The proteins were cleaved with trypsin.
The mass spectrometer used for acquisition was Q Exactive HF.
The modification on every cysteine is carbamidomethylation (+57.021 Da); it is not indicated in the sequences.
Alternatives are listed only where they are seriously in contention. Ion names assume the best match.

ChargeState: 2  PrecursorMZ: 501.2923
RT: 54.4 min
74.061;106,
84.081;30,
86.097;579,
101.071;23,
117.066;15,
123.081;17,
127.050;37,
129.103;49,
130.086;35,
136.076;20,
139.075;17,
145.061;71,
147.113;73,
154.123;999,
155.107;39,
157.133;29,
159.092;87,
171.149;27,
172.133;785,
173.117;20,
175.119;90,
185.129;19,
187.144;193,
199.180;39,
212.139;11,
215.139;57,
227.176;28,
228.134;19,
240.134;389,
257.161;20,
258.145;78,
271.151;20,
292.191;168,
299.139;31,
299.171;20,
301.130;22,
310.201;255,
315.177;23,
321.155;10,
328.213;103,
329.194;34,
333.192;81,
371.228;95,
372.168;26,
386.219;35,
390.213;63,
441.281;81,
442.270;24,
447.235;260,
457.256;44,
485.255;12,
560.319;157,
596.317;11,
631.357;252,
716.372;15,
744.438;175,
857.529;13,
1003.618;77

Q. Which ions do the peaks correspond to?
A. y1 (147.113); y2 (333.192); y3 (390.213); y4 (447.235); y5 (560.319); y6 (631.357); y7 (744.438); y8 (857.529); b1 (145.061); b2 (258.145); b3 (371.228); b4 (442.270); y1-H2O (129.103); y1-NH3 (130.086); b2-H2O (240.134); a1 (117.066); internal-LA-CO (157.133); internal-LA (185.129); internal-LL-CO (199.180); internal-LL (227.176); internal-IGG (228.134); internal-AIGG (299.171); internal-GGW (301.130); imm(T) (74.061); imm(K-NH3) (84.081); imm(L/I) (86.097); imm(W) (159.092)

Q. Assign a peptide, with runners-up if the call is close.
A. (carb)-TLLAIGGWK (90%)

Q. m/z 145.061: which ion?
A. The signal at m/z 145.061 is annotated b1: the first residue (T), charge 1+.

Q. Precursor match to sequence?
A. The m/z should be 501.2926 in theory, so the error is -0.5 ppm.

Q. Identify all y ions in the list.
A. y1, y2, y3, y4, y5, y6, y7 and y8.

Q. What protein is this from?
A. Chitinase-like protein 3 (Chil3, O35744), residues 92 to 100 (shared; other genes: 1).